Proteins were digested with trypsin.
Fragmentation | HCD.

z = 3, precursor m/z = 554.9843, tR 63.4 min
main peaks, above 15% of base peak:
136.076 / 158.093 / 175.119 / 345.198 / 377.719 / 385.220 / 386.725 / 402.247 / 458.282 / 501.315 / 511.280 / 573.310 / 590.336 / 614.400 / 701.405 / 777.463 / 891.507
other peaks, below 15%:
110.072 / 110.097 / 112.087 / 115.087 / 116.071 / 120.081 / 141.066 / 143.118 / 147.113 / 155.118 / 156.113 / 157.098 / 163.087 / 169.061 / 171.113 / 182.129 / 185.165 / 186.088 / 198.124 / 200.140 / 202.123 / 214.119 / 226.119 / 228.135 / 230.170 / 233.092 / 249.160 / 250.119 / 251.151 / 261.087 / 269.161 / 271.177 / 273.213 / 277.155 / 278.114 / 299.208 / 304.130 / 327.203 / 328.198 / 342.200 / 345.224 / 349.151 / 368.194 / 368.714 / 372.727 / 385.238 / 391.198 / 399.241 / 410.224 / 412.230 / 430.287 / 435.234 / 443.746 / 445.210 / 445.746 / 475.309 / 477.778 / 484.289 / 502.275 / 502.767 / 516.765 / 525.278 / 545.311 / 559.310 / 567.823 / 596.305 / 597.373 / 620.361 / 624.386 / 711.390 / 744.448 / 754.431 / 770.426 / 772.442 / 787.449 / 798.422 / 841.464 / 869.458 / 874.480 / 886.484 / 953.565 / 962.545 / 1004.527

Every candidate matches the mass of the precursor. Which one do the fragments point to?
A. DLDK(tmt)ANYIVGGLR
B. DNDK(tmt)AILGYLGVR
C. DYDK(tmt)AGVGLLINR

Best fit: A
How many b and y ions match? 14 for A, 4 for B and 2 for C.

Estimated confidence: 0.99
Interpreted peaks: 573.310 = b8-17^2; 501.315 = y5; 136.076 = Imm-Y; 614.400 = y6; 377.719 = b5-18^2; 175.119 = y1; 402.247 = y4; 777.463 = y7; 701.405 = b4; 891.507 = y8; 386.725 = b5^2; 385.220 = y4-17; 158.093 = y1-17; 250.119 = internal NY-28; 772.442 = b5; 484.289 = y5-17; 230.170 = tag ion; 214.119 = internal VGG; 869.458 = b6-17; 249.160 = internal YI-28; 271.177 = y2-17; 328.198 = y3-17; 962.545 = y9; 278.114 = internal NY; 186.088 = internal AN; 443.746 = b6^2; 228.135 = internal GGL; 342.200 = b4-18^2; 886.484 = b6; 391.198 = internal NYI; 143.118 = internal GL-28; 112.087 = Imm-R-17; 277.155 = internal YI; 327.203 = internal IVGG; 349.151 = internal ANY; 754.431 = b5-18; 345.224 = y3; 171.113 = internal GL; 525.278 = b7^2; 874.480 = y8-17; 744.448 = a5; 516.765 = b7-17^2; 597.373 = y6-17; 157.098 = internal VG; 435.234 = b6-17^2